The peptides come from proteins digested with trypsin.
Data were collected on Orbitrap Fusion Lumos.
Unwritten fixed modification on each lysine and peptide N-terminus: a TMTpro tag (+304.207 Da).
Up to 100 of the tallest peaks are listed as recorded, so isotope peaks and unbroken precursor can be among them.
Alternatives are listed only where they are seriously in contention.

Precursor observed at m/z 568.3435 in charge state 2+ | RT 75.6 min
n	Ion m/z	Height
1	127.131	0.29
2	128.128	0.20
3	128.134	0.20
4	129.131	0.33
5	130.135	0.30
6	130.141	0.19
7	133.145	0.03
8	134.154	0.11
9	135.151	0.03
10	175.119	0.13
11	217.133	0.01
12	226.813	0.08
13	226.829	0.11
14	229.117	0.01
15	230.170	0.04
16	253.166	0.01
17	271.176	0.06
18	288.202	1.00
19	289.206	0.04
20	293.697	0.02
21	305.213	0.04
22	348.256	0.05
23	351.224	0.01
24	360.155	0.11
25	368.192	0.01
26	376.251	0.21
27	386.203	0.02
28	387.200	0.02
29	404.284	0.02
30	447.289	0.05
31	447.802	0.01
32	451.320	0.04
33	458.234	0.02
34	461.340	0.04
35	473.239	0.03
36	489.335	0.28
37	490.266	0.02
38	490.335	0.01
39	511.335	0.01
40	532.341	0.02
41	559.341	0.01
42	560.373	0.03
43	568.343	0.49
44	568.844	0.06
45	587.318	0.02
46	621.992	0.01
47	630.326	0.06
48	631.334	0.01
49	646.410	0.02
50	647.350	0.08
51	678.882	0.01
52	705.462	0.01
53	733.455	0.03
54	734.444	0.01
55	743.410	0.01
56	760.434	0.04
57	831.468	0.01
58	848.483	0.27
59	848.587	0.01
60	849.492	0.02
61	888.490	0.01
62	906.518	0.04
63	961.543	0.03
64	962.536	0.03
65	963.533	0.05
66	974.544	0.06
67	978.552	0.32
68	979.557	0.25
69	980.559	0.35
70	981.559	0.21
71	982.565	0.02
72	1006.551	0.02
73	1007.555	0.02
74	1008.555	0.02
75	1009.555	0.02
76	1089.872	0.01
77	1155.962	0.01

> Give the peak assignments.
y1+ 175.119 | y2+ 288.202 | y5+ 647.350 | y6+ 760.434 | b1+ 376.251 | b2+ 489.335 | b4+ 733.455 | b5+ 848.483 | y2-NH3+ 271.176 | y3-NH3+ 386.203 | y5-NH3+ 630.326 | y6-NH3+ 743.410 | a1+ 348.256 | a2+ 461.340 | a4+ 705.462 | precursor-H2O++ 559.341 | precursor++ 568.343 | int DL 229.117 | int PFD 360.155 | int LPFD 473.239 | whole tag 305.213 | tag reporter 127.131 | tag reporter 128.128 | tag reporter 128.134 | tag reporter 129.131 | tag reporter 130.135 | tag reporter 130.141 | tag reporter 133.145 | tag reporter 134.154 | tag reporter 135.151 | y2+ iso1 289.206 | b2+ iso1 490.335 | precursor++ iso1 568.844 | y5-NH3+ iso1 631.334 | b5+ iso1 849.492

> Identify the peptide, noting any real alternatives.
1. ALPFDLR - 0.90

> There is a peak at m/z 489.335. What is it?
The signal at m/z 489.335 is annotated b2+: the first 2 residues (AL), charge 1+.